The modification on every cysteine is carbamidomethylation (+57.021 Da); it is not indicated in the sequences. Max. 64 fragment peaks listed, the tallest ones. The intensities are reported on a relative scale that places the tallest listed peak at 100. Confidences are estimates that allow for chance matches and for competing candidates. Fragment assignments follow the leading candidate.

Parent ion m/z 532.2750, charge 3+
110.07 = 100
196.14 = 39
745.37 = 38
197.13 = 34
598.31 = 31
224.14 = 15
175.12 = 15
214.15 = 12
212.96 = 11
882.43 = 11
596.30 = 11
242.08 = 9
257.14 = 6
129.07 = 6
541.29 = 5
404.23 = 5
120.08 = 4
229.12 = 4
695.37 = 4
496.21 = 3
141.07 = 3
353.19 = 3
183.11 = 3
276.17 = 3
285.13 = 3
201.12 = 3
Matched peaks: immonium H = 110.07, y6 = 745.37, y5 = 598.31, b2-18 = 224.14, y1 = 175.12, a2 = 214.15, y7 = 882.43, b11^2 = 596.30, int HF-28 = 257.14, y4 = 541.29, y3 = 404.23, immonium F = 120.08, int LD = 229.12, b7-18 = 695.37, y2 = 276.17, int HF = 285.13, int LD-28 = 201.12
Match: QLLDSGVHFGHQTR
Probability: 99%
Could also be: none
Calculated mass: 1593.8012 Da; Intensity explained: 71%; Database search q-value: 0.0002; Neutral mass: 1593.803 Da

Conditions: The biological material was derived from Microbacterium sp. LEw-1055. Conditions of this sample: strain: Viu22. Protein digestion was performed with trypsin. The spectra were recorded on Q Exactive HF.